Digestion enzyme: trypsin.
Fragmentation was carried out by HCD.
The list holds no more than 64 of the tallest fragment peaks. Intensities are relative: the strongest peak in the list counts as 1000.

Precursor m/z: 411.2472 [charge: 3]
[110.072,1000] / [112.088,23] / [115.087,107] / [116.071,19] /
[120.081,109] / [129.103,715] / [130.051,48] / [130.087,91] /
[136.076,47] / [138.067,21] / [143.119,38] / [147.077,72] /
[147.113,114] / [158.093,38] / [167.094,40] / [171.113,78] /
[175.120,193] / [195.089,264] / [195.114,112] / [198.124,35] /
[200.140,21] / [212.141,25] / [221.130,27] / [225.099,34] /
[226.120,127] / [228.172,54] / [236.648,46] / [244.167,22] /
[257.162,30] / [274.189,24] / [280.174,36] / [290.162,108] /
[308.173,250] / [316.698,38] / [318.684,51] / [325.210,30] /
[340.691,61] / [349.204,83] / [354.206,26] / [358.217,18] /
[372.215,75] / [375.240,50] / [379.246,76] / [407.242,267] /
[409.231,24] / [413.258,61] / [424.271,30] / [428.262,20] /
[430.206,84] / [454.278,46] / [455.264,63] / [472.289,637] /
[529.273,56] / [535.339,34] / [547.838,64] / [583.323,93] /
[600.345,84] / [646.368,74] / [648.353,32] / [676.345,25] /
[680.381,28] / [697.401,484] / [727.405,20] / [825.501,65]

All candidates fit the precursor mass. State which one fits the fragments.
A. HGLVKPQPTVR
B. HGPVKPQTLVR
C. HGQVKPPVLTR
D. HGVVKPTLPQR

(A)
Series b and y, matched ions: 15 for A, 4 for B, 3 for C and 4 for D.

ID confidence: near certain
Explained peaks: imm(H) 110.07 | y4 472.29 | y6 697.40 | b4 407.24 | b2 195.09 | b3 308.17 | y1 175.12 | PQ internal 226.12 | b3-H2O 290.16 | y5-NH3 583.32 | y5 600.35 | y6++ 349.20 | GL internal 171.11 | a4 379.25 | b7-NH3++ 372.22 | y7 825.50 | y10++ 547.84 | y4-NH3 455.26 | y6-NH3++ 340.69 | VK internal 228.17 | y3 375.24 | y4++ 236.65 | y4-H2O 454.28 | a2 167.09 | b6++ 316.70 | GL-CO internal 143.12 | y1-NH3 158.09 | PQ-CO internal 198.12 | b5 535.34 | y2-NH3 257.16 | y6-NH3 680.38 | y2 274.19 | imm(R-NH3) 112.09